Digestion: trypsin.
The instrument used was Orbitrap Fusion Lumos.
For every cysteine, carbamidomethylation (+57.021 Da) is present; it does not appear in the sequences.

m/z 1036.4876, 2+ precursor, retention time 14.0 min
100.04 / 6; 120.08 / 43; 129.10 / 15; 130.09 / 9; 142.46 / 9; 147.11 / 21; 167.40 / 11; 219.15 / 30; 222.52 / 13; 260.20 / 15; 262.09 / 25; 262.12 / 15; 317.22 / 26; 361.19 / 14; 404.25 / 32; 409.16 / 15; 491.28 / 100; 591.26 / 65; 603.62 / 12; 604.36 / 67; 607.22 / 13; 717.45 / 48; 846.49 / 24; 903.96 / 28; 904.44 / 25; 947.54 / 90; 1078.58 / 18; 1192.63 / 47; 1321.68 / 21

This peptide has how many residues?
Peptide length = 19 residues.

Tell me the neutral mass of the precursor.
2070.961 Da, the result of (m/z minus 1.00728) times 2.

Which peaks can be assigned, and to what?
y1 at 147.11, y2 at 260.20, y3 at 317.22, y4 at 404.25, y5 at 491.28, y6 at 604.36, y7 at 717.45, y8 at 846.49, y9 at 947.54, y10 at 1078.58, y11 at 1192.63, y12 at 1321.68, b4 at 361.19, y1-H2O at 129.10, y1-NH3 at 130.09, a2 at 219.15, internal M(+15.99)N at 262.09, internal FGG at 262.12, immonium F at 120.08

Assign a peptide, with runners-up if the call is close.
VFGGM(+15.99)NEENMTELLSSGLK
Match confidence: confident
Runners-up: none close